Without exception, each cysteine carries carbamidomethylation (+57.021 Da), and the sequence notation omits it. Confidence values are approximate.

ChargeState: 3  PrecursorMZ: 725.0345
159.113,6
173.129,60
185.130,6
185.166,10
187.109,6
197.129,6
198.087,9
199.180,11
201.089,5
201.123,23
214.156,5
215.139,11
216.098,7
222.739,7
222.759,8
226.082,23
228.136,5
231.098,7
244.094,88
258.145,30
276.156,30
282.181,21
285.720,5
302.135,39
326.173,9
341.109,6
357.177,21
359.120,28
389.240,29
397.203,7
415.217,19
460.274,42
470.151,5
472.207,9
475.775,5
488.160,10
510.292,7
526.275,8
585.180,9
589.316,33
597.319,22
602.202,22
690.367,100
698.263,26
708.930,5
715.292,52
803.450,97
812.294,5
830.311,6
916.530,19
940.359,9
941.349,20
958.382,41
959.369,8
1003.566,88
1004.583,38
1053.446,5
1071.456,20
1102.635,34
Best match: N[Deamidated]QDENIDQLVSILTEALEK
Confidence in the match: strong
Next best: none close
Mods: deamidation on N1 | Elemental formula: C92H153N23O37 | Calculated monoisotopic mass: 2172.0798 Da | Error: +0.9 ppm | Matched intensity: 85% | Bond coverage: 16 of 18 | Protein: Uncharacterized protein (SMACR_05559, A0A8S8ZTV1) | Measured neutral mass: 2172.082 Da
Peak labels:
m/z 159.113: VS-CO internal
m/z 173.129: SI-CO internal
m/z 185.130: AL internal
m/z 187.109: VS internal
m/z 197.129: LT-H2O internal
m/z 201.123: SI internal
m/z 215.139: LT internal
m/z 216.098: a2
m/z 226.082: b2-H2O
m/z 228.136: NI internal
m/z 231.098: TE internal
m/z 244.094: b2
m/z 258.145: y2-H2O
m/z 276.156: y2
m/z 302.135: TEA internal
m/z 341.109: b3-H2O
m/z 357.177: ENI internal
m/z 359.120: b3
m/z 389.240: y3
m/z 415.217: LTEA internal
m/z 460.274: y4
m/z 470.151: b4-H2O
m/z 472.207: DENI internal
m/z 488.160: b4
m/z 585.180: b5-NH3
m/z 589.316: y5
m/z 602.202: b5
m/z 690.367: y6
m/z 698.263: b6-NH3
m/z 715.292: b6
m/z 803.450: y7
m/z 812.294: b7-H2O
m/z 830.311: b7
m/z 916.530: y8
m/z 940.359: b8-H2O
m/z 941.349: b8-NH3
m/z 958.382: b8
m/z 1003.566: y9
m/z 1053.446: b9-H2O
m/z 1071.456: b9
m/z 1102.635: y10

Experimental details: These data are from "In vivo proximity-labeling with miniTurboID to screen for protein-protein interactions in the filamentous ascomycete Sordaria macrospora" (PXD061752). Sample from Sordaria macrospora. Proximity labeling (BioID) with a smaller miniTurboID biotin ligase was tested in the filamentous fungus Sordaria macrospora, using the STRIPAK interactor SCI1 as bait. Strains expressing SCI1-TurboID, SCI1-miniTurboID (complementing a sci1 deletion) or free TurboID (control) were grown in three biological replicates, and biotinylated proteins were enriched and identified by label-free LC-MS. The sample: material: mycelium, biotin affinity-enriched proteins; medium: Biomalt maize medium. The protein sample was treated with trypsin for digestion. The data come from Q Exactive HF. Fragment m/z values are singly charged equivalents where a charge could be assigned, and as recorded otherwise.